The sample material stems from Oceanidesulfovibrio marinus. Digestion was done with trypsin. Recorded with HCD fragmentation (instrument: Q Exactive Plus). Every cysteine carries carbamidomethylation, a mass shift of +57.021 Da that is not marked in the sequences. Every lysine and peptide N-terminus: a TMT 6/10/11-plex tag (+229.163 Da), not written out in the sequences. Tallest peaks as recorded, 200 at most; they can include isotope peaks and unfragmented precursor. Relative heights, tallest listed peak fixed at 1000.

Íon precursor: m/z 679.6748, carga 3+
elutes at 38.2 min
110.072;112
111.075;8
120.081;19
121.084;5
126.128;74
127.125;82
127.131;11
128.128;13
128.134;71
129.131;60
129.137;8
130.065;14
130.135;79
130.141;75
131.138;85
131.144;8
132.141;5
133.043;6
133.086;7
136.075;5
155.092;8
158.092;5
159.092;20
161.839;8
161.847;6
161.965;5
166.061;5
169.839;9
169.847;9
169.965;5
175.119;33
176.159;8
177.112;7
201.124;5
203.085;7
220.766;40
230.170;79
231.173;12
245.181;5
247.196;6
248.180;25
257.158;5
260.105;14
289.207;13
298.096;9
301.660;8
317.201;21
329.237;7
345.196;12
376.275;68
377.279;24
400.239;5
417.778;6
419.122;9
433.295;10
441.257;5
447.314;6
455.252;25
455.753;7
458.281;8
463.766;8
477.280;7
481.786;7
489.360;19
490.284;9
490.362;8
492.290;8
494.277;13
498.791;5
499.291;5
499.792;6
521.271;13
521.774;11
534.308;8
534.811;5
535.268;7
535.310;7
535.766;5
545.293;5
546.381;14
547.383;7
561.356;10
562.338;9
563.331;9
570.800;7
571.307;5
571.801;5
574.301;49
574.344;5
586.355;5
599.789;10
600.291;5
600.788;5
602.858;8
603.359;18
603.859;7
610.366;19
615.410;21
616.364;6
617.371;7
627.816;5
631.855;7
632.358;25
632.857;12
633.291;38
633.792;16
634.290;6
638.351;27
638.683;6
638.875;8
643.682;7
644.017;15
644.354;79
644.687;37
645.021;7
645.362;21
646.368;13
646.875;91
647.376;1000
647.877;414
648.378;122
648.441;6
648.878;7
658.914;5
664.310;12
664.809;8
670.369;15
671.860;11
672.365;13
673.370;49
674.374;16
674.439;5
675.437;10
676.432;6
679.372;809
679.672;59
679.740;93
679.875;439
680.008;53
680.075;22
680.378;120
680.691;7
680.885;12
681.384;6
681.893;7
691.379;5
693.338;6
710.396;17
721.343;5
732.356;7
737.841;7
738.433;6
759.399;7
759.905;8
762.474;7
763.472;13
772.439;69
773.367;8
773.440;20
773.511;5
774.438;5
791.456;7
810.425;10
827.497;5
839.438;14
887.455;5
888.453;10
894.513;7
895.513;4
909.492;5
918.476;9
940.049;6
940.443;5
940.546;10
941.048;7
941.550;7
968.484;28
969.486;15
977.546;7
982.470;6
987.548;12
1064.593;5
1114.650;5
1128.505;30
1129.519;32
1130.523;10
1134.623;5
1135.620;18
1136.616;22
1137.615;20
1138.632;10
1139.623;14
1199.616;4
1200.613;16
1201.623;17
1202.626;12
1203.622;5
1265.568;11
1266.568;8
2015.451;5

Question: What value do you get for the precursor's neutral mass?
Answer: 2036.003 Da, which is the difference m/z − 1.00728 multiplied by 3.

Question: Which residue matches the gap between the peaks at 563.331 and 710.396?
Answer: The spacing of 147.065 matches phenylalanine (F), whose residue mass is 147.068.

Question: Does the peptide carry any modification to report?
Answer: None to report.

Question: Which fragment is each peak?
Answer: y(1) 175.119, y(4) 492.290, y(5) 563.331, y(6) 710.396, y(7) 839.438, y(8) 968.484, y(9) 1128.505, y(10) 1265.568, y(10)++ 633.291, y(12)++ 732.356, b(4) 574.301, b(5) 673.370, b(6) 772.439, b(7) 909.492, b(7)++ 455.252, b(8)++ 535.268, b(9)++ 599.789, b(10)++ 664.310, b(11)++ 737.841, b(12)++ 773.367, y(1)-NH3 158.092, y(2)-NH3 257.158, prec+++ 679.672, int CEE 419.122, imm H 110.072, imm F 120.081, imm C(cam) 133.043, tag ion 230.170, tag reporter 126.128, tag reporter 127.125, tag reporter 127.131, tag reporter 128.128, tag reporter 128.134, tag reporter 129.131, tag reporter 129.137, tag reporter 130.135, tag reporter 130.141, tag reporter 131.138, tag reporter 131.144, imm H isotope 111.075, imm F isotope 121.084, tag reporter isotope 132.141, tag ion isotope 231.173, b(7)++ isotope 455.753, b(8)++ isotope 535.766, b(9)++ isotope 600.291, b(9)++ 2nd isotope 600.788, y(10)++ isotope 633.792, y(10)++ 2nd isotope 634.290, b(10)++ isotope 664.809, b(5) isotope 674.374, prec+++ isotope 680.008, b(6) isotope 773.440, b(6) 2nd isotope 774.438, y(8) isotope 969.486, y(10) isotope 1266.568

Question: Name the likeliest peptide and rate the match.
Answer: {"TAGDVVHCEEFAAFVR": "confident, 99%"}

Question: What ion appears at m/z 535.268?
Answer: That peak, m/z 535.268, is b(8)++: the first 8 residues (TAGDVVHC), charge 2+.

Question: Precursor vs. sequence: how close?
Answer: The calculated m/z is 679.6736, so the error is +1.8 ppm.